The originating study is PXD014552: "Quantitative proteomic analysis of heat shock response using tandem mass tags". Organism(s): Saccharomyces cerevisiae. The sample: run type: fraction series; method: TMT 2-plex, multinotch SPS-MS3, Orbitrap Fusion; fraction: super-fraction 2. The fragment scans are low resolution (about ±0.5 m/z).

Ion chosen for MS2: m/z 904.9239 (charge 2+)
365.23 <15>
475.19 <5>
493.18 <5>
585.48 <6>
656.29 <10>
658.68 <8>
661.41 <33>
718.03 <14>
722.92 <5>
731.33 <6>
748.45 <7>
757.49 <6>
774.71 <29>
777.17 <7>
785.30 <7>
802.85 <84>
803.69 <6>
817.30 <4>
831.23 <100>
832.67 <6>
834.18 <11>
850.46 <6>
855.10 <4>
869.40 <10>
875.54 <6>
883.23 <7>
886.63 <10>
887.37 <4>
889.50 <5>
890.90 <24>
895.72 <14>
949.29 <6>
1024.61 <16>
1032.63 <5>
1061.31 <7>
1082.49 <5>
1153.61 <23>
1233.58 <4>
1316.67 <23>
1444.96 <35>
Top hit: [+229.1629]-IIEYFEEYQC[+57.0215]W - 99%
Theoretical neutral mass: 1807.8330 Da | Error: +0.1 ppm | Backbone bonds with an ion: 6 of 10 | Protein: Ferric reductase transmembrane component 6 (FRE6, Q12473) | Measured neutral mass: 1807.833 Da | Residues whose order the peaks leave open: I1-E3, F5-E6, C10-W11
Ion assignments: 365.23: y2, 493.18: y3, 656.29: y4, 785.30: y5, 1061.31: y7, 585.48: b3, 748.45: b4, 1024.61: b6, 1153.61: b7, 1316.67: b8, 475.19: y3-H2O